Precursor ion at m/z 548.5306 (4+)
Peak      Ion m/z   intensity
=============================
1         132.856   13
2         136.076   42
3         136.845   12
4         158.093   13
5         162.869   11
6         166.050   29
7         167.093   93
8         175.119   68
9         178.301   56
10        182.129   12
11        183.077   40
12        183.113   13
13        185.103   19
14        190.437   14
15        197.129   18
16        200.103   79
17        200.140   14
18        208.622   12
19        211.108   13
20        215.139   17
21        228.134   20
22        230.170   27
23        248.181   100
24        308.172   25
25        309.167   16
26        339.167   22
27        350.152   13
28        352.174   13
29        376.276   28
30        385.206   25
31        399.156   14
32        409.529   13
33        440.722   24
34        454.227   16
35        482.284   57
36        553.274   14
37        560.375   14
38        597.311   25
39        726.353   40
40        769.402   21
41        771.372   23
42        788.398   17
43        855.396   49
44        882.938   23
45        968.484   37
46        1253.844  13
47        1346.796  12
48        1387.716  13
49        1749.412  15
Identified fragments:
m/z 175.12: y1
m/z 185.10: y2^2
m/z 482.28: y3
m/z 597.31: y4
m/z 726.35: y5
m/z 855.40: y6
m/z 968.48: y7
m/z 553.27: y8^2
m/z 158.09: y1-17
m/z 352.17: y2-17
m/z 230.17: whole tag
Top hit: (+229.16)-AQVQLDSDHLEEDIH(+57.02)R (0.90)
Modified residues: a TMT 6/10/11-plex tag on the N-terminus and carbamidomethylation on H15
Share of listed intensity explained: 27%
Backbone bonds with an ion: 8 of 15
Source protein: Neurofilament medium polypeptide (Nefm, P08553)
Location: 167-182
Measured neutral mass: 2190.093 Da
Stretches of unproven order: A1-D8

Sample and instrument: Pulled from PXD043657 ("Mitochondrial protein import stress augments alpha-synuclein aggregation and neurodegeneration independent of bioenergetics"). The biological source of the sample is Mus musculus. Recorded for this sample: material: spinal cord, Triton X-100 insoluble fraction; extract: 0.5% Triton X-100 insoluble fraction. Enzyme used for proteolysis: trypsin. These spectra were measured on Orbitrap Fusion Lumos.